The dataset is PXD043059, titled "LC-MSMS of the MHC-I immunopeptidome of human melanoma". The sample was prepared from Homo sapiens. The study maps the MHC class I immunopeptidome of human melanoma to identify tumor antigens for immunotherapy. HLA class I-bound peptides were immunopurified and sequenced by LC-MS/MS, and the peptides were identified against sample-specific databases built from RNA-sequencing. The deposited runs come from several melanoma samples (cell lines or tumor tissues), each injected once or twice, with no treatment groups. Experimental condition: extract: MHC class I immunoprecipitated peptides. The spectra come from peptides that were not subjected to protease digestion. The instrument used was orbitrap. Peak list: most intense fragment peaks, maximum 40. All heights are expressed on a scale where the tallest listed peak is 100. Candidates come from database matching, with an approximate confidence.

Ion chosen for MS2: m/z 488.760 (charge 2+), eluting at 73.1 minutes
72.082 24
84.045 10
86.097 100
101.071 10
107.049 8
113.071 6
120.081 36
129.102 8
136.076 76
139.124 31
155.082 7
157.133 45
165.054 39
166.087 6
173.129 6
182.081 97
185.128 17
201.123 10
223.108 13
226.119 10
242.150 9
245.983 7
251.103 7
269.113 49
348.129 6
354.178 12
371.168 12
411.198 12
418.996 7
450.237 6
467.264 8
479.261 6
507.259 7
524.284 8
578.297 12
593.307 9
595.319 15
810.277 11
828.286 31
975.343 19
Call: ALGPAGQLSY [99%]
Mods: none
Formula: C44H69N11O14
Theoretical neutral mass: 975.5025 Da
Taxon: Homo sapiens
Assigned peaks: 84.045: Imm-Q-NH3, 86.097: Imm-L/I, 101.071: Imm-Q, 136.076: Imm-Y, 155.082: internal-GP, 157.133: a2, 173.129: internal-LS-CO, 182.081: y1, 185.128: b2, 201.123: internal-LS, 226.119: internal-GPA, 242.150: b3, 251.103: y2-H2O, 269.113: y2, 354.178: internal-PAGQ, 467.264: b6, 578.297: b7-NH3, 595.319: b7